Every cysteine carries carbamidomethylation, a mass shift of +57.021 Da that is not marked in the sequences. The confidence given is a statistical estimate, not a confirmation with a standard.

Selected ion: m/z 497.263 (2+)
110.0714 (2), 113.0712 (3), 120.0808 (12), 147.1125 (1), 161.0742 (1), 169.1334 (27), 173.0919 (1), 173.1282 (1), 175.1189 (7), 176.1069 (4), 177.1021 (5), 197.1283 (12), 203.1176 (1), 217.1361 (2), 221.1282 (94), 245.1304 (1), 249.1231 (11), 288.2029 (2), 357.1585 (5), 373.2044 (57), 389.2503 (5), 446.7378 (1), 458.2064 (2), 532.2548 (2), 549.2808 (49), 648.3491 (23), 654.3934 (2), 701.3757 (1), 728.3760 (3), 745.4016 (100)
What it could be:
  TFPVCTIR [0.99]
Mods: only the fixed ones; Calculated monoisotopic mass: 992.5113 Da; From protein: Ubiquitin-activating enzyme E1-like (A0A0F7SG24); Species: Phaffia rhodozyma; Measured neutral mass: 992.511 Da; Order taken from the database: none
Assignments: 175.1189 (y1); 288.2029 (y2); 389.2503 (y3); 549.2808 (y4); 648.3491 (y5); 745.4016 (y6); 373.2044 (y6^2); 446.7378 (y7^2); 249.1231 (b2); 532.2548 (y4-NH3); 728.3760 (y6-NH3); 221.1282 (a2); 169.1334 (int(PV-CO)); 197.1283 (int(PV)); 245.1304 (int(FP)); 357.1585 (int(PVC)); 458.2064 (int(PVCT)); 120.0808 (imm F)

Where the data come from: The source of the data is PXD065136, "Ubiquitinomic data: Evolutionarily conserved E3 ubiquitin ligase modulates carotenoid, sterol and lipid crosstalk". Sample organism: Phaffia rhodozyma. Sample conditions: strain: CBS 6938; material: cells; time: 12 h culture; extract: K-ε-GG ubiquitin remnant peptide enrichment. Peptides were generated by digestion with trypsin. Note that the data were acquired on Q Exactive HF-X with HCD fragmentation.